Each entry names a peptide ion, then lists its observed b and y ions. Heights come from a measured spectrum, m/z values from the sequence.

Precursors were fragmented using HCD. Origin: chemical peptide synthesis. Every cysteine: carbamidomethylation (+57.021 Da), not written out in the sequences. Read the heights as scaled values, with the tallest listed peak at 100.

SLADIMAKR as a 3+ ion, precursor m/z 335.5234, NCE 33
175.119 61 y1
201.123 35 b2
303.214 13 y2
374.251 56 y3
402.723 4 y7++
505.292 100 y4
618.376 35 y5
733.403 26 y6
804.440 6 y7

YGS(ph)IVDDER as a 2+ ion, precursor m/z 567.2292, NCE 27
175.119 5 y1
221.092 17 b2
304.162 33 y2
317.146 5 y5++
388.090 9 b3
419.188 10 y3
534.215 45 y4
633.284 100 y5
746.368 14 y6
830.297 2 b7
913.366 11 y7
970.388 10 y8

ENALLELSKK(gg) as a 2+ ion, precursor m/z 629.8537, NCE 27
244.093 14 b2
261.156 100 y1
315.130 43 b3
389.251 13 y2
416.250 2 y6++
428.214 21 b4
472.792 1 y7++
476.283 28 y3
499.779 66 b9++
508.311 2 y8++
541.298 8 b5
565.332 2 y9++
589.367 36 y4
670.341 6 b6
718.409 71 y5
831.493 83 y6
870.457 1 b8
944.578 27 y7
998.552 44 b9
1015.615 16 y8

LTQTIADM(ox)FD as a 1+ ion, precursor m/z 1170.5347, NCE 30
215.139 29 b2
281.113 16 y2
343.198 34 b3
428.149 35 y3
444.245 100 b4
543.176 15 y4
557.329 19 b5
614.213 15 y5
727.297 16 y6
743.393 15 b7

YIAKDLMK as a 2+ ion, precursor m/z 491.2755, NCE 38
147.113 35 y1
277.155 21 b2
278.153 27 y2
391.237 26 y3
409.744 6 y7++
506.264 35 y4
591.314 9 b5
634.359 21 y5
704.398 3 b6
705.396 100 y6
818.480 22 y7

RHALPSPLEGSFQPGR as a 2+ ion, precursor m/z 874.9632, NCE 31
175.119 76 y1
329.193 35 y3
365.204 16 b3
478.288 38 b4
573.307 11 b11++
662.373 16 b6
710.870 19 b13++
748.374 56 y7
796.913 18 y15++
1001.553 34 b9
1087.553 18 y10
1271.638 100 y12
1292.675 18 b12
1384.722 30 y13
1420.733 62 b13
1455.759 48 y14
1574.807 19 b15
1592.818 45 y15

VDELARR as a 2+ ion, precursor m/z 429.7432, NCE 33
175.119 87 y1
215.103 23 b2
258.174 24 y4++
322.696 100 y5++
331.220 3 y2
342.687 11 b6++
344.145 10 b3
380.209 28 y6++
402.257 9 y3
515.341 5 y4
644.384 11 y5
684.367 16 b6
759.411 11 y6

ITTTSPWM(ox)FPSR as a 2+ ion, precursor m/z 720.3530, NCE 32
175.119 3 y1
215.139 25 b2
262.151 2 y2
316.187 1 b3
359.204 24 y3
417.234 1 b4
420.197 4 y6++
468.723 49 y7++
506.272 21 y4
512.239 16 y8++
653.308 14 y5
839.387 12 y6
936.440 100 y7
1023.472 38 y8
1124.519 23 y9
1225.567 23 y10
1326.615 7 y11

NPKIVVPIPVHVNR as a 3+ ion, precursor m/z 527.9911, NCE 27
175.119 2 y1
212.103 1 b2
263.148 15 y4++
289.162 2 y2
312.682 1 y5++
326.213 4 b6++
340.198 3 b3
361.209 81 y6++
374.739 48 b7++
388.230 7 y3
431.281 4 b8++
453.282 5 b4
466.277 14 y8++
479.808 2 b9++
515.811 6 y9++
525.289 22 y4
552.350 8 b5
565.346 4 y10++
621.888 4 y11++
624.358 9 y5
651.419 43 b6
685.935 2 y12++
721.410 100 y6
748.472 2 b7
834.494 2 y7
861.556 18 b8
931.547 9 y8
1057.677 1 b10

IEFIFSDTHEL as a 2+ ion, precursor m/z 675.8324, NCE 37
132.102 2 y1
243.134 100 b2
390.202 25 b3
398.203 29 y3
481.235 3 y8++
499.251 15 y4
503.286 1 b4
614.278 6 y5
701.310 18 y6
848.378 30 y7
961.463 8 y8
1090.520 2 b9
1108.531 9 y9
1219.563 2 b10
1237.573 2 y10

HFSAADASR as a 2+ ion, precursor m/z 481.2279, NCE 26
175.119 3 y1
285.135 66 b2
333.188 19 y3
372.167 4 b3
443.204 2 b4
448.215 2 y4
514.241 1 b5
519.252 5 y5
590.289 11 y6
629.268 8 b6
677.321 100 y7
700.305 1 b7
824.390 53 y8

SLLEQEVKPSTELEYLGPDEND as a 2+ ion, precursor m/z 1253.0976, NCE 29
201.123 5 b2
248.088 4 y2
314.207 4 b3
377.130 4 y3
443.250 6 b4
571.309 3 b5
589.210 52 y5
646.231 100 y6
700.351 16 b6
759.316 39 y7
792.412 4 b14++
799.420 20 b7
922.379 19 y8
927.515 3 b8
1111.599 2 b10
1341.690 2 b12
1454.774 4 b13
1578.681 4 y14
1583.816 7 b14
1706.776 3 y15
1746.880 5 b15
1859.964 7 b16